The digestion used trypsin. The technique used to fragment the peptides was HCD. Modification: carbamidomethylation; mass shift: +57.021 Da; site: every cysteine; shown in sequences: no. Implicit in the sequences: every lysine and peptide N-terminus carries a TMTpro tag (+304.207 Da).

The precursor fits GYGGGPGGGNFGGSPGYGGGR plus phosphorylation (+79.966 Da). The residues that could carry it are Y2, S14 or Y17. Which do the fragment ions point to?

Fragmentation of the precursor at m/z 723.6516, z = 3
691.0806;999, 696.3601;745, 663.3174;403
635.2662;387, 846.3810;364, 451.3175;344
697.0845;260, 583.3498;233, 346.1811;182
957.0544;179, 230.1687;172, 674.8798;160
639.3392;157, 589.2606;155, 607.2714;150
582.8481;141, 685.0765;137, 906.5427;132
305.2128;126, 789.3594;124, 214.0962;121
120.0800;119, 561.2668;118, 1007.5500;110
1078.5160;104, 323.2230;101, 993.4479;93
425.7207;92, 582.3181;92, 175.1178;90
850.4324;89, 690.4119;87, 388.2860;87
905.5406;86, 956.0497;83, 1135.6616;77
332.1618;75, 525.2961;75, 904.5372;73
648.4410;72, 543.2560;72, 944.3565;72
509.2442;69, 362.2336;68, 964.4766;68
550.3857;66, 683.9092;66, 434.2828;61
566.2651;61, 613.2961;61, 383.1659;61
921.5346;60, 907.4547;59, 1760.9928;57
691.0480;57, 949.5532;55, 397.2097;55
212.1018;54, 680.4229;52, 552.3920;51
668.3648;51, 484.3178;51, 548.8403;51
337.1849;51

Site: S14. Peptide: GYGGGPGGGNFGGS(+79.97)PGYGGGR. Fits S14, not Y17: y7++ at 332.1618, y5 at 509.2442 and y7 at 663.3174. Ion evidence (b4 at 639.3392, b5 at 696.3601 and b10 at 1078.5160) fits S14, not Y2.

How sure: 99%
Annotation: 696.3601 [b5], 663.3174 [y7], 846.3810 [y10-H3PO4], 346.1811 [y4], 639.3392 [b4], 305.2128 [intact tag], 789.3594 [y9-H3PO4], 120.0800 [F immonium], 1078.5160 [b10], 993.4479 [y11-H3PO4], 582.3181 [b3], 175.1178 [y1], 850.4324 [b7], 332.1618 [y7++], 525.2961 [b2], 944.3565 [y10], 509.2442 [y5], 362.2336 [b1], 964.4766 [b9], 566.2651 [y6], 383.1659 [internal PGGGN], 907.4547 [b8], 212.1018 [internal GGP], 668.3648 [a5]